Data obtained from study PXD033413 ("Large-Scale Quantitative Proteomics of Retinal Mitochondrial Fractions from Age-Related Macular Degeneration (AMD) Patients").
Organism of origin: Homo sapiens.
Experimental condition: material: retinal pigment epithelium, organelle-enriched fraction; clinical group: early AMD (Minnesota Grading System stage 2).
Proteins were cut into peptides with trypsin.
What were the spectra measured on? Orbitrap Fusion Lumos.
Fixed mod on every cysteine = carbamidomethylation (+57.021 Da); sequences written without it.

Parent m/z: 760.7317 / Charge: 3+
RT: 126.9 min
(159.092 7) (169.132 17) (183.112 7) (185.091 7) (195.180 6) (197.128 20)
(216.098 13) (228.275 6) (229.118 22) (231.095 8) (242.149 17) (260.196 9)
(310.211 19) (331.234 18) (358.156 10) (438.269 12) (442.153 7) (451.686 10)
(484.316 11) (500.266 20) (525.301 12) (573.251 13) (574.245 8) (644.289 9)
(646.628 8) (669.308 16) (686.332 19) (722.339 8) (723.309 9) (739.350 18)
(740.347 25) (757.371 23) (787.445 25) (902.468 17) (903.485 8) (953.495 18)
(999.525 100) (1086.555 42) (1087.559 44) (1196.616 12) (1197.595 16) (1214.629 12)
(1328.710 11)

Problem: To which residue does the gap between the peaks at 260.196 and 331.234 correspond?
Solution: It works out to 71.038, which fits alanine (A) (residue mass 71.037).

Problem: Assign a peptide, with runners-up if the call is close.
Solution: LDETNLAPVLQSPDGNWVALK
ID confidence: 99%

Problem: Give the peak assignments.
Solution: 260.20 [y(2)+], 331.23 [y(3)+], 787.45 [y(7)+], 902.47 [y(8)+], 999.53 [y(9)+], 500.27 [y(9)++], 1086.56 [y(10)+], 229.12 [b(2)+], 573.25 [b(5)+], 686.33 [b(6)+], 757.37 [b(7)+], 953.50 [b(9)+], 1197.60 [y(11)-NH3+], 669.31 [b(6)-NH3+], 740.35 [b(7)-NH3+], 169.13 [PV-CO internal], 185.09 [SP internal], 197.13 [PV internal], 216.10 [TN internal], 231.10 [ET internal], 242.15 [LQ internal], 310.21 [PVL internal], 438.27 [PVLQ internal], 525.30 [PVLQS internal], 159.09 [imm W], 1087.56 [y(10)+ M+1]